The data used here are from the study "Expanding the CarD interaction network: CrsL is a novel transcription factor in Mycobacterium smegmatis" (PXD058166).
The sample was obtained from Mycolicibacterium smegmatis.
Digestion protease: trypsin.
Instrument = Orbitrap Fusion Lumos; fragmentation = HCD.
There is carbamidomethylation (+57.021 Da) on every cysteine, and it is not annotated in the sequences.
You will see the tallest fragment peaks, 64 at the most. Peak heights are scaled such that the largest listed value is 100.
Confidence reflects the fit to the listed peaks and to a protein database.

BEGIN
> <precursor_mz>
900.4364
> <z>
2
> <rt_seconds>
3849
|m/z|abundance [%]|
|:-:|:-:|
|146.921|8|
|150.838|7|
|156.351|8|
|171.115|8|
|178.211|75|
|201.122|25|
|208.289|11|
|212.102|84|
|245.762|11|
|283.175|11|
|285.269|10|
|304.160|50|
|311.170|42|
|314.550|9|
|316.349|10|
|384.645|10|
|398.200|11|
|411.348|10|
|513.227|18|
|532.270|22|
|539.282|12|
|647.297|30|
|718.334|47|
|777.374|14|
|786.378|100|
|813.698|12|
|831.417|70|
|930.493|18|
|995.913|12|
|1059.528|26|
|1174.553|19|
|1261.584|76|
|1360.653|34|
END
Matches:
* DIPNVSDEVLADLDER - high, 99%
Elemental formula: C75H122N20O31
Monoisotopic mass: 1798.8585 Da
Error: -0.1 ppm
Share of listed intensity explained: 77%
Cleavages seen: 11 of 15
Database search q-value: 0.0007
Source protein: DNA-directed RNA polymerase subunit beta (rpoB, P60281)
Measured neutral mass: 1798.858 Da
Order taken from the database: D1-I2, P3-N4, L13-D14, E15-R16
Peak labels:
786.378 y14++
212.102 PN internal
1261.584 y11
831.417 y7
304.160 y2
718.334 y6
311.170 PNV internal
1360.653 y12
647.297 y5
1059.528 y9
201.122 a2
532.270 y4
1174.553 y10
930.493 y8
513.227 PNVSD internal
777.374 y14-H2O++
539.282 b5
398.200 PNVS internal